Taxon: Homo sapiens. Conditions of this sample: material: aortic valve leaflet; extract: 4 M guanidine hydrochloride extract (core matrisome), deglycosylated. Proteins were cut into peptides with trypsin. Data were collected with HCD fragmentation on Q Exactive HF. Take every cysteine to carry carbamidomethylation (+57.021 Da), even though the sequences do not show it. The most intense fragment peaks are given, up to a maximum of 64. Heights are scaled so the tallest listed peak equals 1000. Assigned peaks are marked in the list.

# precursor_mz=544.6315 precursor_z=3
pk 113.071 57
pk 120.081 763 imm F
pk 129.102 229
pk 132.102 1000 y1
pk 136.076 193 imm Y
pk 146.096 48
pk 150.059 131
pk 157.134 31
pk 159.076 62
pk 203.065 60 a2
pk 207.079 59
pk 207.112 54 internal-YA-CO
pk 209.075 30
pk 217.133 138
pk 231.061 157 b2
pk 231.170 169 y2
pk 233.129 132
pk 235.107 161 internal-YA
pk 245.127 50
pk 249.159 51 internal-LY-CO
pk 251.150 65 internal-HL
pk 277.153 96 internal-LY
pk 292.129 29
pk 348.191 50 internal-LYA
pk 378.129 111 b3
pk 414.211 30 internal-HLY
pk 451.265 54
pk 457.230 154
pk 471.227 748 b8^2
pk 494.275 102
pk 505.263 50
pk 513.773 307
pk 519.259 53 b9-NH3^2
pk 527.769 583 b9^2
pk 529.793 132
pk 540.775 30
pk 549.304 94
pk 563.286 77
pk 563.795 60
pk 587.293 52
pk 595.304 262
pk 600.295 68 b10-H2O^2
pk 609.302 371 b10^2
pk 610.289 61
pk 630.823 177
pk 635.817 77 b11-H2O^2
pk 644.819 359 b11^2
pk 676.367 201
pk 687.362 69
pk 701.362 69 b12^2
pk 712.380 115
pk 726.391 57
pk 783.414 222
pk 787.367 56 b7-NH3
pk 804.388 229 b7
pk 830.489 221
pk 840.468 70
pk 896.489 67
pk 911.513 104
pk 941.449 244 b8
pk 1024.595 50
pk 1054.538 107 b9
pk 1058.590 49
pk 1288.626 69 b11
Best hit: DDFKGLQHLYALVL
Estimated confidence: 0.99
PTMs: none
Theoretical neutral mass: 1630.8719 Da
Precursor mass error: +0.5 ppm
Intensity explained: 61%
Bonds covered: 9 of 13
Source protein: Biglycan (BGN, P21810)
Location: 108-121
Observed mass: 1630.873 Da